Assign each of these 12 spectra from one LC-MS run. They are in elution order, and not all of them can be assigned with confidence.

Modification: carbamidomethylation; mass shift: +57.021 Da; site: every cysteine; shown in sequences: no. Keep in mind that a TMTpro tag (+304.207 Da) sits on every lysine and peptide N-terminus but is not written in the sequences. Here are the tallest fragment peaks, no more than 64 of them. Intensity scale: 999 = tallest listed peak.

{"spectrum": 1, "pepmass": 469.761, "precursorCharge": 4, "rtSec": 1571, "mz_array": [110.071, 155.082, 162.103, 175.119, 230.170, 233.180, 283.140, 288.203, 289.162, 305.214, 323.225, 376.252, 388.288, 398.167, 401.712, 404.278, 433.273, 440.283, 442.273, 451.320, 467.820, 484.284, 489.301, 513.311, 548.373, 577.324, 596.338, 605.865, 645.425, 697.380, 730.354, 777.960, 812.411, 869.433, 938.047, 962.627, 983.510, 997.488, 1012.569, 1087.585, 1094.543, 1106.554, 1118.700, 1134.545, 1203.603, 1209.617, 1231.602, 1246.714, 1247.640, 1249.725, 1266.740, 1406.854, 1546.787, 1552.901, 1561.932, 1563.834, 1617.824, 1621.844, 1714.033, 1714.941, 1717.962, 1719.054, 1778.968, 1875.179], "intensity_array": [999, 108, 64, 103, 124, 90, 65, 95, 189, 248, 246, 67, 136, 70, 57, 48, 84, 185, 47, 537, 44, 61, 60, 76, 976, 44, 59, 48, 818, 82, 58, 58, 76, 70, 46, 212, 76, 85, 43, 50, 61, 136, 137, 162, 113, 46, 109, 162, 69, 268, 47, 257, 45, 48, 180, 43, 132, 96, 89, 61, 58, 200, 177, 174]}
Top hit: HWSSSSASPPPK
Conf.: fairly high, 85%
Could also be: something unlisted, very low, 15%
Bond coverage: 6 of 11 | Precursor neutral mass: 1875.015 Da
Explained peaks:
110.071 → imm. H
305.214 → intact tag
401.712 → b4²⁺
442.273 → b1
451.320 → y1
548.373 → y2
645.425 → y3
697.380 → b3-H2O
1106.554 → a8
1134.545 → b8
1203.603 → a9
1231.602 → b9

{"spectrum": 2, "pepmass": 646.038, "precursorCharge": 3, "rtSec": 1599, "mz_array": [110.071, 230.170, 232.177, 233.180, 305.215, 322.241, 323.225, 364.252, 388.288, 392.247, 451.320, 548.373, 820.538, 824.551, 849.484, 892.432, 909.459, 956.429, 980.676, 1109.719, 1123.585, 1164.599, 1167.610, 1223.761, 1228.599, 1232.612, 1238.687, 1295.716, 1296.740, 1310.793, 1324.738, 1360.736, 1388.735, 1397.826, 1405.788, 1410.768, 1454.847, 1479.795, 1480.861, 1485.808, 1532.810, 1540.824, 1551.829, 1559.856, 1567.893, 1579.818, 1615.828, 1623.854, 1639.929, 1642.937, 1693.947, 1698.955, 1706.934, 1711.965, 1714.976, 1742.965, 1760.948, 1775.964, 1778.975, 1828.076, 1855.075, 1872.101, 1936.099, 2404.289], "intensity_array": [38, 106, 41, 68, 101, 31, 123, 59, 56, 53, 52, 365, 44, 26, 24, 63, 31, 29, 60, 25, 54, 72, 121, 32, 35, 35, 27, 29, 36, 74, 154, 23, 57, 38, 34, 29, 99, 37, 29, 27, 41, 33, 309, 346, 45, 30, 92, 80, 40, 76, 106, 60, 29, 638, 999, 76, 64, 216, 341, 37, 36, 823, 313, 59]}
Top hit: SM(+15.99)SSNEKPK
Conf.: fairly high, 90%
Bond coverage: 8 of 8 | Precursor neutral mass: 1935.092 Da
Explained peaks:
305.215 → intact tag
364.252 → a1
392.247 → b1
451.320 → y1
548.373 → y2
892.432 → b6-CH4SO
956.429 → b6
980.676 → y3
1109.719 → y4
1223.761 → y5
1310.793 → y6
1324.738 → b7-CH4SO
1360.736 → a7
1388.735 → b7
1397.826 → y7
1480.861 → y8-CH4SO
1936.099 → precursor

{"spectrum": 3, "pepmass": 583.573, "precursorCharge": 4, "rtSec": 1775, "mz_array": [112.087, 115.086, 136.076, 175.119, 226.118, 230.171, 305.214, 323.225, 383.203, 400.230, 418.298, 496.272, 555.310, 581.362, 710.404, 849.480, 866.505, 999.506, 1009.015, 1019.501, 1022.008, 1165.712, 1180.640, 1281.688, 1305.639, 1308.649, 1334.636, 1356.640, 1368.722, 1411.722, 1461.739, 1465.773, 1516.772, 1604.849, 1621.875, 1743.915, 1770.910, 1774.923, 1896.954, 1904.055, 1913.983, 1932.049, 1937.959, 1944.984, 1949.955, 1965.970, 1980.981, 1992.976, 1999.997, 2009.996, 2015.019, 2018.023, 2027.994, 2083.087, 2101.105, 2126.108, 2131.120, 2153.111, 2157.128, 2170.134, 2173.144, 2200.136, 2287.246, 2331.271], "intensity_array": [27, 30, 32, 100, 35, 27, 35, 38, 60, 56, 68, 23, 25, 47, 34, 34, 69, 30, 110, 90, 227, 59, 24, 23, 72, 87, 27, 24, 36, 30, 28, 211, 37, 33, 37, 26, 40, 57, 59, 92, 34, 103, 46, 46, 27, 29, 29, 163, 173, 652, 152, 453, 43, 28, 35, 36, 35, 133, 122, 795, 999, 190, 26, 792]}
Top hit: IYERPSTTCSKPQR
Conf.: high, 99%
Bond coverage: 9 of 13 | Precursor neutral mass: 2330.263 Da
Explained peaks:
112.087 → imm. R-NH3
136.076 → imm. Y
175.119 → y1
305.214 → intact tag
383.203 → y3-NH3
400.230 → y3
418.298 → b1
581.362 → b2
710.404 → b3
849.480 → b4-NH3
866.505 → b4
1180.640 → y7
1281.688 → y8
1368.722 → y9
1465.773 → y10
1604.849 → y11-NH3
1621.875 → y11
1896.954 → y13-NH3
1904.055 → a11
1913.983 → y13
1932.049 → b11
2331.271 → precursor

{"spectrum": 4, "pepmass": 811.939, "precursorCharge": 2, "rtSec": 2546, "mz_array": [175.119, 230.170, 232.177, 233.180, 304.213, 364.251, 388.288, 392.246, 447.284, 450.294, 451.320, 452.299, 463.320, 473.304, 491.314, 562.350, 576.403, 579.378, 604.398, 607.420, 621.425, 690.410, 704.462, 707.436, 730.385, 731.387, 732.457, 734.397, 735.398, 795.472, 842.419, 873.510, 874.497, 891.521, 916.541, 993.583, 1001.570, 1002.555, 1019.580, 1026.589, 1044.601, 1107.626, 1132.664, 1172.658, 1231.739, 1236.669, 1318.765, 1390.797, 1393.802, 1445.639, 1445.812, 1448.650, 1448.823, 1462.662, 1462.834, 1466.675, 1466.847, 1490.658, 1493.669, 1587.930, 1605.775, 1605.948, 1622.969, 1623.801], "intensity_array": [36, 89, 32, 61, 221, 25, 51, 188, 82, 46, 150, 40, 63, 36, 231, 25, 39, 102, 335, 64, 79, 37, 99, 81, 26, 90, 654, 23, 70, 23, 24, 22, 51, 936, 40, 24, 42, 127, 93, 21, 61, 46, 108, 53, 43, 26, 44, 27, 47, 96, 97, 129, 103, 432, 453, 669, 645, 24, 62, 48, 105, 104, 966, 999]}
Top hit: unassigned
Precursor neutral mass: 1621.863 Da
Seems to contain ions of: SVLQPSQQK (2+, m/z 811.99): y1 451.320, b2 491.314, y2 579.378, b3 604.398, y3 707.436, b4 732.457, y5 891.521, b6 916.541, y6 1019.580, b7 1044.601, y7 1132.664, b8 1172.658, y8 1231.739

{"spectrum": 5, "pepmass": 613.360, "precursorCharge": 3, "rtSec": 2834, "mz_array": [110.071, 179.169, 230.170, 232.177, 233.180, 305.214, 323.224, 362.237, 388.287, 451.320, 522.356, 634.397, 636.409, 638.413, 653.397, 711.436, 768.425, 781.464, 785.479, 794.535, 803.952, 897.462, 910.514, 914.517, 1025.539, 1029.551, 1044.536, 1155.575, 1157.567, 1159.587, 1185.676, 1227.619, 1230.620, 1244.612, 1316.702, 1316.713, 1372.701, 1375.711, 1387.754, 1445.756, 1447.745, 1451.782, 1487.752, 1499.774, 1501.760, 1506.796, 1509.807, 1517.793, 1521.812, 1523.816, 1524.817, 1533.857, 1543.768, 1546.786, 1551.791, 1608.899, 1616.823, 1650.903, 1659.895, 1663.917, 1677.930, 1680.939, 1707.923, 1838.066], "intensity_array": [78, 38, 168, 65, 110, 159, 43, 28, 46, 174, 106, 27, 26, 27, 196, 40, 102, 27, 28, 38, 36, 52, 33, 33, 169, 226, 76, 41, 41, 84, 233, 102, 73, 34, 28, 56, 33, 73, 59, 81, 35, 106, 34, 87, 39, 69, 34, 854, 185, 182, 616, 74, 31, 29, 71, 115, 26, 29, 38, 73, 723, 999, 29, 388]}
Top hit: GKFEDMAK
Conf.: fairly high, 90%
Bond coverage: 7 of 7 | Precursor neutral mass: 1837.058 Da
Explained peaks:
305.214 → intact tag
362.237 → b1
451.320 → y1
522.356 → y2
653.397 → y3
768.425 → y4
794.535 → b2
897.462 → y5
1044.536 → y6
1185.676 → b5
1316.713 → b6
1387.754 → b7
1838.066 → precursor

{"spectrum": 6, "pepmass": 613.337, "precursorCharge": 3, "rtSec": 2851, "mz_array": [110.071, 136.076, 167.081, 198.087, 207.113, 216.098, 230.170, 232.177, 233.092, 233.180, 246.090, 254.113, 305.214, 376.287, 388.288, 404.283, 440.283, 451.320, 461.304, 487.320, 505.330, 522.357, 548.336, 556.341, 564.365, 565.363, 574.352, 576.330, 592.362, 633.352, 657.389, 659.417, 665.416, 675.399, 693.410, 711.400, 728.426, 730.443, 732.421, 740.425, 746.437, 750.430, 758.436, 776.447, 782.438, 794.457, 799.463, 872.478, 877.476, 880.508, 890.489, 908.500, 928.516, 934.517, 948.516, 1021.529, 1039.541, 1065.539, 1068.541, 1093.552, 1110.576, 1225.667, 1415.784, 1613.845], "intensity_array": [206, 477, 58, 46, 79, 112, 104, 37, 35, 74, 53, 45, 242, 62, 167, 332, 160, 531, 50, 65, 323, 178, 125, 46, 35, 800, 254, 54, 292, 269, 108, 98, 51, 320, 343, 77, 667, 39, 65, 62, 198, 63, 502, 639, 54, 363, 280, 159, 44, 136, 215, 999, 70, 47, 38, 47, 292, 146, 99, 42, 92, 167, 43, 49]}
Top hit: VTSTTNMAYNK
Conf.: high, 99%
Bond coverage: 10 of 10 | Precursor neutral mass: 1836.989 Da
Explained peaks:
136.076 → imm. Y
198.087 → int TN-H2O
216.098 → int TN
246.090 → int NM
305.214 → intact tag
376.287 → a1
404.283 → b1
451.320 → y1
487.320 → b2-H2O
505.330 → b2
548.336 → y2-NH3
564.365 → a3
565.363 → y2
574.352 → b3-H2O
592.362 → b3
665.416 → a4
675.399 → b4-H2O
693.410 → b4
711.400 → y3-NH3
728.426 → y3
776.447 → b5-H2O
782.438 → y4-NH3
794.457 → b5
799.463 → y4
880.508 → a6
890.489 → b6-H2O
908.500 → b6
1021.529 → b7-H2O
1039.541 → b7
1093.552 → b8-NH3
1110.576 → b8

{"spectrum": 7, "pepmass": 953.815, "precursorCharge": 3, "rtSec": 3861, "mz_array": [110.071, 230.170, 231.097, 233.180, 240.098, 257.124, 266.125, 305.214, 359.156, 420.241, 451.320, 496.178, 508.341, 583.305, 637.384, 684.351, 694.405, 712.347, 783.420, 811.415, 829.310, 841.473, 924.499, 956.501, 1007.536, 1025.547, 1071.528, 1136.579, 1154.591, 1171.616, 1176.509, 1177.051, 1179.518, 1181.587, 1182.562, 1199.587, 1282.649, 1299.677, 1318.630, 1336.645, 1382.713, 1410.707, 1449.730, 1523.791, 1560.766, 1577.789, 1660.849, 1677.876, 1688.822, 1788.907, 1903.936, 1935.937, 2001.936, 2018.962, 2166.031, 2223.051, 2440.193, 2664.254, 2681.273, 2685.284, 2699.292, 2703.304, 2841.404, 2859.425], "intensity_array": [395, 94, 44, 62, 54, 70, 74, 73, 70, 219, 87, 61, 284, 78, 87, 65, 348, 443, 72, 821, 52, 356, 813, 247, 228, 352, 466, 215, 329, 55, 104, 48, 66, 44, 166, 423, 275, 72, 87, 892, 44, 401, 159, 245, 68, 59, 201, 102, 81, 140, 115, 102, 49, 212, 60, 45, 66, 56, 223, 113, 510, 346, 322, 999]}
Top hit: DYEVITEQQIHQDDFGEGK
Conf.: high, 99%
Bond coverage: 18 of 18 | Precursor neutral mass: 2858.423 Da
Explained peaks:
110.071 → imm. H
231.097 → int TE
257.124 → int QQ
266.125 → int HQ
305.214 → intact tag
359.156 → int TEQ
420.241 → b1
451.320 → y1
496.178 → int HQDD
508.341 → y2
583.305 → b2
637.384 → y3
684.351 → a3
694.405 → y4
712.347 → b3
783.420 → a4
811.415 → b4
841.473 → y5
924.499 → b5
956.501 → y6
1007.536 → b6-H2O
1025.547 → b6
1071.528 → y7
1136.579 → b7-H2O
1154.591 → b7
1182.562 → y8-NH3
1199.587 → y8
1282.649 → b8
1318.630 → y9-H2O
1336.645 → y9
1382.713 → a9
1410.707 → b9
1449.730 → y10
1523.791 → b10
1560.766 → y11-NH3
1577.789 → y11
1660.849 → b11
1688.822 → y12-NH3
1788.907 → b12
1903.936 → b13
1935.937 → y14
2001.936 → b14-NH3
2018.962 → b14
2166.031 → b15
2223.051 → b16
2440.193 → y18
2859.425 → precursor

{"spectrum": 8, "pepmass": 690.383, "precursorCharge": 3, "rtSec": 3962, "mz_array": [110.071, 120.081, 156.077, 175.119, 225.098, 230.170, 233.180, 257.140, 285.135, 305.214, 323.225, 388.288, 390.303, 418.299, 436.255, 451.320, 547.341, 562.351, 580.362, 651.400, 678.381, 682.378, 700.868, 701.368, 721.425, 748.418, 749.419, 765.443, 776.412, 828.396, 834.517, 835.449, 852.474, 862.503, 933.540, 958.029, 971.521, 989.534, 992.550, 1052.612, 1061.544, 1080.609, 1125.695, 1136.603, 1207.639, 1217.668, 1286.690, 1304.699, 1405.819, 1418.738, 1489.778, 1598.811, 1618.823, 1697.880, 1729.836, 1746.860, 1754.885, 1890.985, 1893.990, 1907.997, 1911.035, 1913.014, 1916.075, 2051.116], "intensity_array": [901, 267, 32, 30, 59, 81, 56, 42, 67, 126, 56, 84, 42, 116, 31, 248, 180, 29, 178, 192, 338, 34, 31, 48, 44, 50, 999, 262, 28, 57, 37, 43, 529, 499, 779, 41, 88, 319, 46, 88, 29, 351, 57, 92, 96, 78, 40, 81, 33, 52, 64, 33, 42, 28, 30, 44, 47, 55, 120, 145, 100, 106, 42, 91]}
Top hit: LEMAIAFHSNAEK
Conf.: high, 99%
Bond coverage: 12 of 12 | Precursor neutral mass: 2068.127 Da
Explained peaks:
110.071 → imm. H
120.081 → imm. F
225.098 → int HS
257.140 → int FH-CO
285.135 → int FH
305.214 → intact tag
390.303 → a1
418.299 → b1
451.320 → y1
547.341 → b2
562.351 → y2-H2O
580.362 → y2
651.400 → y3
678.381 → b3
700.868 → b10-H2O²⁺
701.368 → b10-NH3²⁺
721.425 → a4
748.418 → y4-NH3
749.419 → b4
765.443 → y4
835.449 → y5-NH3
852.474 → y5
862.503 → b5
933.540 → b6
971.521 → y6-H2O
989.534 → y6
1052.612 → a7
1080.609 → b7
1136.603 → y7
1207.639 → y8
1217.668 → b8
1286.690 → b9-H2O
1304.699 → b9
1418.738 → b10
1489.778 → b11
1618.823 → b12

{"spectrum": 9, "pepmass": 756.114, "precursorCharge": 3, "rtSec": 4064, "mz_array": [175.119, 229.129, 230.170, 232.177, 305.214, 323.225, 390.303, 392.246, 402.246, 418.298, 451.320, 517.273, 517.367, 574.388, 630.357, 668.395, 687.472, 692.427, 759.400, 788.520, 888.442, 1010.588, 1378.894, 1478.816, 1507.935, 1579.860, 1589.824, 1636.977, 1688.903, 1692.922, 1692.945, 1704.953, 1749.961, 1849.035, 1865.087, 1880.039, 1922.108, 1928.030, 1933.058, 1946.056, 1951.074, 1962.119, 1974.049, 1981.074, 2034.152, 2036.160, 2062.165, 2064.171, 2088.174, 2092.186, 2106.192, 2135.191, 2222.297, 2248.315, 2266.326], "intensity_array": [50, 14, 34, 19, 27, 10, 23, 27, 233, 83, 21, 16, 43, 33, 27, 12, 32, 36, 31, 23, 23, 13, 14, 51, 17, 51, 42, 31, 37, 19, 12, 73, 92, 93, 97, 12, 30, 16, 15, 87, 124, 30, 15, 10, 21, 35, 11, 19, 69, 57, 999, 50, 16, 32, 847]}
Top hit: LVGLTGTKEEIDGVAR
Conf.: high, 99%
Bond coverage: 12 of 15 | Precursor neutral mass: 2265.320 Da
Explained peaks:
175.119 → y1
229.129 → y2-NH3
305.214 → intact tag
390.303 → a1
402.246 → y4
418.298 → b1
517.273 → y5
517.367 → b2
574.388 → b3
630.357 → y6
687.472 → b4
692.427 → int TGTK
759.400 → y7
788.520 → b5
888.442 → y8
1378.894 → b8
1478.816 → y11
1507.935 → b9
1579.860 → y12
1636.977 → b10
1692.945 → y13
1749.961 → y14
1849.035 → y15
1865.087 → b12
1922.108 → b13
2266.326 → precursor

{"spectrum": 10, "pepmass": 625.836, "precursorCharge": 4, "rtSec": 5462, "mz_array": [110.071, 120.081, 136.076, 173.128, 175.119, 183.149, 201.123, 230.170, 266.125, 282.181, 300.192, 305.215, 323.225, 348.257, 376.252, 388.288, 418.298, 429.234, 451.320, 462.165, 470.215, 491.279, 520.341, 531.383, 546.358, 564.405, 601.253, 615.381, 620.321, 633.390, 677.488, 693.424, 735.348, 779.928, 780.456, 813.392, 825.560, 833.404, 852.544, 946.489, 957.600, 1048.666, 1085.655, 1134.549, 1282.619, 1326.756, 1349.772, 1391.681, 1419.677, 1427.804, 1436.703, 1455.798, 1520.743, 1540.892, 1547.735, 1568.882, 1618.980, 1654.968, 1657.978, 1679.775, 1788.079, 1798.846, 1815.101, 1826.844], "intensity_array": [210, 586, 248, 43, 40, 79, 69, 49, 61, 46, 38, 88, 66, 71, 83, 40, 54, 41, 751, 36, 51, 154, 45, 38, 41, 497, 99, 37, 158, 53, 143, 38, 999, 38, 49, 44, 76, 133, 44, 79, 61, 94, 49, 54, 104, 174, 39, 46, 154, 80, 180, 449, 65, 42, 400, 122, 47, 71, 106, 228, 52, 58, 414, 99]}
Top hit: ADEDPIMGFHQMFLLK
Conf.: fairly high, 90%
Bond coverage: 7 of 15 | Precursor neutral mass: 2499.315 Da
Explained peaks:
110.071 → imm. H
120.081 → imm. F
266.125 → int HQ
305.215 → intact tag
348.257 → a1
376.252 → b1
451.320 → y1
470.215 → int GFHQ
491.279 → b2
564.405 → y2
620.321 → b3
677.488 → y3
735.348 → b4

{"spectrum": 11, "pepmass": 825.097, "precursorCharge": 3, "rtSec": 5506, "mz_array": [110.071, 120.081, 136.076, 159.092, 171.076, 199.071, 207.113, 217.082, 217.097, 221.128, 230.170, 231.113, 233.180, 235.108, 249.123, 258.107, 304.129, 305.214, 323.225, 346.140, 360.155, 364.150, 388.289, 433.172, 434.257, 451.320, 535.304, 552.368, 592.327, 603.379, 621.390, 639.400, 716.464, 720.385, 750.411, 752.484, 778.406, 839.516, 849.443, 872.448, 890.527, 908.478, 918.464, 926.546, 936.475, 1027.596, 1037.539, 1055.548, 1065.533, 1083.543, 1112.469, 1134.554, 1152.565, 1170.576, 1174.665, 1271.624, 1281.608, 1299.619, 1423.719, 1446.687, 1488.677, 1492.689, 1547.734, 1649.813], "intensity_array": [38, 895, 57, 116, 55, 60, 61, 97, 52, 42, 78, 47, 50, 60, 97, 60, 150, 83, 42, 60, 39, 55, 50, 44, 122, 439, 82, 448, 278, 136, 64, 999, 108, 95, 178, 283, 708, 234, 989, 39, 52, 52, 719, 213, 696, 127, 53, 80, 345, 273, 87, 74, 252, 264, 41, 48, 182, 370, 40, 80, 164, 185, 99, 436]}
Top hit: ETGWASFSEFTSSLSTK
Conf.: high, 99%
Bond coverage: 16 of 16 | Precursor neutral mass: 2472.269 Da
Explained peaks:
120.081 → imm. F
159.092 → imm. W
199.071 → int SE-H2O
207.113 → int SF-CO
217.082 → int SE
217.097 → int SF-H2O
221.128 → int FT-CO
231.113 → int FT-H2O
235.108 → int SF
249.123 → int FT
305.214 → intact tag
346.140 → int FSE-H2O
364.150 → int FSE
434.257 → b1
451.320 → y1
535.304 → b2
552.368 → y2
592.327 → b3
621.390 → y3-H2O
639.400 → y3
750.411 → a4
752.484 → y4
778.406 → b4
839.516 → y5
849.443 → b5
908.478 → a6
918.464 → b6-H2O
926.546 → y6
936.475 → b6
1027.596 → y7
1055.548 → a7
1065.533 → b7-H2O
1083.543 → b7
1152.565 → b8-H2O
1170.576 → b8
1174.665 → y8
1271.624 → a9
1281.608 → b9-H2O
1299.619 → b9
1446.687 → b10
1547.734 → b11

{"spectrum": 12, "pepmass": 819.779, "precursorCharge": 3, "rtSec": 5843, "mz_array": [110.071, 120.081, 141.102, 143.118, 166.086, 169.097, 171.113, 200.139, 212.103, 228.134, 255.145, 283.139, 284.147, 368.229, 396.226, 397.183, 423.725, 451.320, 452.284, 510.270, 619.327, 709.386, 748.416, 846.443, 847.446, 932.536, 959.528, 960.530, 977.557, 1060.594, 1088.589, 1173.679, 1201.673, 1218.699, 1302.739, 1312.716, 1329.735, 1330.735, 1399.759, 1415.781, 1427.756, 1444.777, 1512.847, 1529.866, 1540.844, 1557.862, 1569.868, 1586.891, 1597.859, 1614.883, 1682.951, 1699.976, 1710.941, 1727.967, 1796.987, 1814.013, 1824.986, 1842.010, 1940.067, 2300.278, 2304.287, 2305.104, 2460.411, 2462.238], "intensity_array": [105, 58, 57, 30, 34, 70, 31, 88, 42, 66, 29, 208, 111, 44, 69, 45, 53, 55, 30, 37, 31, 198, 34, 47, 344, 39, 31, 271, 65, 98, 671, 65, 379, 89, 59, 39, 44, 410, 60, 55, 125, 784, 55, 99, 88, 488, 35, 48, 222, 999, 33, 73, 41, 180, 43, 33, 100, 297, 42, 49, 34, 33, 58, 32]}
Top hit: unidentified
Precursor neutral mass: 2456.315 Da

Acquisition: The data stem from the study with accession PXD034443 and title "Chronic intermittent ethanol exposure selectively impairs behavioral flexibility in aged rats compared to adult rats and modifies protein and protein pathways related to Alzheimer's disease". The sample material stems from Rattus norvegicus. Sample details: material: hippocampus; time: aged (70 weeks old at start); tmt mix: ethanol gavage and water gavage rats; fraction: 10. The digest was prepared with trypsin. Tandem mass spectra were obtained on Q Exactive HF.